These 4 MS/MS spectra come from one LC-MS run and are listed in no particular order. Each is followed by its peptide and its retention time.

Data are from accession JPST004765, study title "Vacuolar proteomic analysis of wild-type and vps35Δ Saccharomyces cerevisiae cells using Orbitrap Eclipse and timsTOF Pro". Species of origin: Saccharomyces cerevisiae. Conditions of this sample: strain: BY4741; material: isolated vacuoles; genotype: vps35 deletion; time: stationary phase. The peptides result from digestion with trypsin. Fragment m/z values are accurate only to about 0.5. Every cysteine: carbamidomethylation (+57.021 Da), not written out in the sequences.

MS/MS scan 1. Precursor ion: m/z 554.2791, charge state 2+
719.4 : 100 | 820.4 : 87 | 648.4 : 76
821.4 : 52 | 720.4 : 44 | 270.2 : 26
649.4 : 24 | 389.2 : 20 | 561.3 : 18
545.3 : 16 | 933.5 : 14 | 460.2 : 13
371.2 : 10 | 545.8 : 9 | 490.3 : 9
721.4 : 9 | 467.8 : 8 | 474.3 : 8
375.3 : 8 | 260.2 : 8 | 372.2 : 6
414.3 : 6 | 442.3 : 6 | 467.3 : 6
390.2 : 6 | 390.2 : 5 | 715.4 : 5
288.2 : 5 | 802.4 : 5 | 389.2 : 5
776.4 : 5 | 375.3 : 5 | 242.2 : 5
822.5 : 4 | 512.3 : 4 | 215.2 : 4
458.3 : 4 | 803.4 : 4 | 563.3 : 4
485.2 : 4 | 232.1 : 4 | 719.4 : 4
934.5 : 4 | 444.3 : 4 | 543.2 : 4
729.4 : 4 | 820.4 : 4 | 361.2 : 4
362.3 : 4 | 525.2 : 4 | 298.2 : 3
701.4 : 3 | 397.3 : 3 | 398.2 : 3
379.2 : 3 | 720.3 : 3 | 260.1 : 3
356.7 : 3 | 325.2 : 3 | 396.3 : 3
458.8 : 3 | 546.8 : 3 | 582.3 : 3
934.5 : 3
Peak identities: 375.3 -> y3 +DLK, 490.3 -> y4 +D, 561.3 -> y5 +A, 648.4 -> y6 +S, 719.4 -> y7 +A, 820.4 -> y8 +T, 933.5 -> y9 +L, 467.3 -> y9^2, 288.2 -> b3 +SSL, 389.2 -> b4 +T, 460.2 -> b5 +A, 242.2 -> y2-18, 543.2 -> y5-18, 701.4 -> y7-18, 802.4 -> y8-18, 270.2 -> b3-18, 371.2 -> b4-18, 442.3 -> b5-18, 715.4 -> b8-18, 361.2 -> a4, 545.3 -> parent-18^2, 390.2 -> b4+i, 649.4 -> y6+i, 720.3 -> y7+i, 821.4 -> y8+i, 934.5 -> y9+i
What it could be:
1. SSLTASADDLK, probability 99%
Recorded at 11.3 min

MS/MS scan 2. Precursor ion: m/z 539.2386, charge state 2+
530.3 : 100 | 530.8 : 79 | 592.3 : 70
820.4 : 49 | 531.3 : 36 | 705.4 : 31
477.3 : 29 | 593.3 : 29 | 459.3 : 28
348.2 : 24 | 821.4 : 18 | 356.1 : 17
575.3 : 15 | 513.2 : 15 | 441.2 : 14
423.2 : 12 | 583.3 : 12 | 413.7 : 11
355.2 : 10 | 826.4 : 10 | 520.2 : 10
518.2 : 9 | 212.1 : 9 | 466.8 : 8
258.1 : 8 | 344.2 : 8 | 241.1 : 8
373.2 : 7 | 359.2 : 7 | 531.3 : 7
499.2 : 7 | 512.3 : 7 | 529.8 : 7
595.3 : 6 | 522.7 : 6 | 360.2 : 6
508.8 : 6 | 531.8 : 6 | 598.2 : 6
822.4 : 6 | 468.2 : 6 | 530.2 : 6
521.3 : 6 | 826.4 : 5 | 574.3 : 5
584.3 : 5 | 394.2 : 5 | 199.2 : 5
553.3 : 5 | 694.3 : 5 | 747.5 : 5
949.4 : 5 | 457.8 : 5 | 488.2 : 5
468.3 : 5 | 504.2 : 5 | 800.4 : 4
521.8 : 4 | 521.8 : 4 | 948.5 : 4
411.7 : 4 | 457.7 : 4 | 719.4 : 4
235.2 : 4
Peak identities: 348.2 -> y3 +NSK, 477.3 -> y4 +E, 592.3 -> y5 +D, 705.4 -> y6 +L, 820.4 -> y7 +D, 949.4 -> y8 +E, 258.1 -> b2 +QE, 373.2 -> b3 +D, 459.3 -> y4-18, 574.3 -> y5-18, 575.3 -> y5-17, 344.2 -> y6-18^2, 241.1 -> b2-17, 355.2 -> b3-18, 356.1 -> b3-17, 468.2 -> b4-18, 583.3 -> b5-18, 826.4 -> b7-18, 530.3 -> parent-18^2, 593.3 -> y5+i, 821.4 -> y7+i
What it could be:
1. QEDLDENSK, probability 99%
Recorded at 3.7 min

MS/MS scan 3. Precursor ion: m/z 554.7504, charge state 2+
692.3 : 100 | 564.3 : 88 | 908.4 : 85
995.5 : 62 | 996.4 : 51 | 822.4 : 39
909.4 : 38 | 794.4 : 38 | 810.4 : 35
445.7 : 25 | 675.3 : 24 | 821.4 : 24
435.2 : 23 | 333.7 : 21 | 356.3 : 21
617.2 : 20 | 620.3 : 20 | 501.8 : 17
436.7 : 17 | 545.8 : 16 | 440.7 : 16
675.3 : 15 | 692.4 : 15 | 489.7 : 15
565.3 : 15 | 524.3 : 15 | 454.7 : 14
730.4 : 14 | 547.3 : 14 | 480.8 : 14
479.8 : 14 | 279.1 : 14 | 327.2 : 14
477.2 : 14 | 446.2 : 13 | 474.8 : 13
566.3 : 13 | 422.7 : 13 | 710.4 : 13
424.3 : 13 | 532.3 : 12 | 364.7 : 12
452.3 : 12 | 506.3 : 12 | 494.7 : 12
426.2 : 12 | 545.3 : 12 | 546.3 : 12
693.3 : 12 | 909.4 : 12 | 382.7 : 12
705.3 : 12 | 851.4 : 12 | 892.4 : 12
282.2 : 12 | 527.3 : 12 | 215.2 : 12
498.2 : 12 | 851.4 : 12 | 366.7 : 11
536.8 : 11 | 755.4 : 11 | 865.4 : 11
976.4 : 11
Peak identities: 435.2 -> y3 +EMR, 564.3 -> y4 +E, 692.3 -> y5 +Q, 821.4 -> y6 +E, 908.4 -> y7 +S, 454.7 -> y7^2, 995.5 -> y8 +S, 498.2 -> y8^2, 545.3 -> b5, 675.3 -> y5-17, 527.3 -> b5-18, 545.8 -> parent-18^2, 565.3 -> y4+i, 909.4 -> y7+i
What it could be:
1. LSSEQEEMR, probability 99%
Recorded at 7.5 min

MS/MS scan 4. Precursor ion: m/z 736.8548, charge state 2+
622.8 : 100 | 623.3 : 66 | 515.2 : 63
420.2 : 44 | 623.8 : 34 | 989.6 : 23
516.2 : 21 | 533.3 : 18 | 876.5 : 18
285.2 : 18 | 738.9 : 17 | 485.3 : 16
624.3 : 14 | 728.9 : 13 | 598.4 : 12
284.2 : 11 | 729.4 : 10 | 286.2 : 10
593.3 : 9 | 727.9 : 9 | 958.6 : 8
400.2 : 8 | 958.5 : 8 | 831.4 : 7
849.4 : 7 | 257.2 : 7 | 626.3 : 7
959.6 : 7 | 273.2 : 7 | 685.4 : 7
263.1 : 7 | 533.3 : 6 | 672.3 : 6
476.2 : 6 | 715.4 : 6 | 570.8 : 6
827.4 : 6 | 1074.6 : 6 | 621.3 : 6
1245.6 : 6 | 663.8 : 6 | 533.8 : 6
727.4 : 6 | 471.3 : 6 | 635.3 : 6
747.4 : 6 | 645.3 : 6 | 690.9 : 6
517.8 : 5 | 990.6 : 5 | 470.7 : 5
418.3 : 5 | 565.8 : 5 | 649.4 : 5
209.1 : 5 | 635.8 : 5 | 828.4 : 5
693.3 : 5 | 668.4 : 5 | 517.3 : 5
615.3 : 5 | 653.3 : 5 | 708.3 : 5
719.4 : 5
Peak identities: 420.2 -> y4, 533.3 -> y5 +I, 747.4 -> y7 +TI, 958.6 -> y9 +PN, 668.4 -> y12^2 +FDD, 285.2 -> b2 +HF, 400.2 -> b3 +D, 515.2 -> b4 +D, 827.4 -> b7 +PNT, 729.4 -> y7-18, 708.3 -> b6-18, 257.2 -> a2, 727.9 -> parent-18^2, 516.2 -> b4+i
What it could be:
1. HFDDPNTIISGEK, probability 99%
Recorded at 13.1 min